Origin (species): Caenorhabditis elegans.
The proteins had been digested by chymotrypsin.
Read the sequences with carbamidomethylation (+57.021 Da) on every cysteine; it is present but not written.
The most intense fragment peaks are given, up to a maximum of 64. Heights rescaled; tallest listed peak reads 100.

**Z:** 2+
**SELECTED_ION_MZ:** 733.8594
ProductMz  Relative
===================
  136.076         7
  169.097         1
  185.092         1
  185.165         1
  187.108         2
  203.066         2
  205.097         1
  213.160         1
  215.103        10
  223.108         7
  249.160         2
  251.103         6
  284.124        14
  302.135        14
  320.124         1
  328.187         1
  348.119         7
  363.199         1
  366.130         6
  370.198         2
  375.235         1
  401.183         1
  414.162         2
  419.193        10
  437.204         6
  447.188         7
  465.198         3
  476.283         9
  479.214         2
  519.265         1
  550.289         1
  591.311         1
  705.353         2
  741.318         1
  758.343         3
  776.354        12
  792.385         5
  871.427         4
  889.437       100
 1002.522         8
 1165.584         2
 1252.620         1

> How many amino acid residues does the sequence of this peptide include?
A total of 13 residues.

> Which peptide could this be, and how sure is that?
VDSYIPSNDTSRL
How sure: confident, 99%

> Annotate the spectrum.
375.235	y3
476.283	y4
591.311	y5
705.353	y6
792.385	y7
889.437	y8
1002.522	y9
1165.584	y10
1252.620	y11
215.103	b2
302.135	b3
465.198	b4
871.427	y8-H2O
284.124	b3-H2O
447.188	b4-H2O
187.108	a2
437.204	a4
185.092	internal PS
203.066	internal DS
223.108	internal SY-CO
251.103	internal SY
348.119	internal DSY-H2O
366.130	internal DSY
414.162	internal PSND
479.214	internal DSYI
136.076	imm Y

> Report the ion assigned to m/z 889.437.
The peak at m/z 889.437 belongs to y8, i.e. the last 8 residues (PSNDTSRL), charge 1+.

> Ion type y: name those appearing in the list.
y3, y4, y5, y6, y7, y8, y9, y10 and y11.

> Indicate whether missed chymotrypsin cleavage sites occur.
Uncut after Y4; total 1.

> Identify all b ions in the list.
b2, b3 and b4.